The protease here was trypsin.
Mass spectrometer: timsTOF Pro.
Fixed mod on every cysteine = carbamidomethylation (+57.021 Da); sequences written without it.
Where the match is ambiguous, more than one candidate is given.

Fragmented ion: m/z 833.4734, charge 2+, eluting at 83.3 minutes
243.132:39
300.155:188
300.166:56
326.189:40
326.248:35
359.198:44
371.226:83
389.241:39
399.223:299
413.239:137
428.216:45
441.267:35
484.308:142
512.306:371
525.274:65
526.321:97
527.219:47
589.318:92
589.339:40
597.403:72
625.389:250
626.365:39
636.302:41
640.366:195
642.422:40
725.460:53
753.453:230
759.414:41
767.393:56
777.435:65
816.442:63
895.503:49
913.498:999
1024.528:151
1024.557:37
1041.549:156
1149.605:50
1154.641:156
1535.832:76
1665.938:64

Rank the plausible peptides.
IVGELLQPGGIEALEK [very strong, 99%]

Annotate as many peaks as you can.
[(243.132, "internal EL"), (300.155, "internal GEL"), (371.226, "y3-H2O"), (389.241, "y3"), (399.223, "b4"), (413.239, "internal GELL"), (484.308, "a5"), (512.306, "b5"), (589.318, "y5"), (625.389, "b6"), (753.453, "b7"), (759.414, "y7"), (816.442, "y8"), (913.498, "y9"), (1024.528, "y10-NH3"), (1041.549, "y10"), (1154.641, "y11"), (1535.832, "y15-NH3"), (1665.938, "precursor")]

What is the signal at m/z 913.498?
The ion at m/z 913.498 is y9, corresponding to the last 9 residues (PGGIEALEK), charge 1+.

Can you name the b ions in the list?
b4, b5, b6 and b7.

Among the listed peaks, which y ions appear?
y3, y5, y7, y8, y9, y10 and y11.

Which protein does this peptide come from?
Squalene epoxidase erg1 (erg1, Q9C1W3), residues 44 to 59.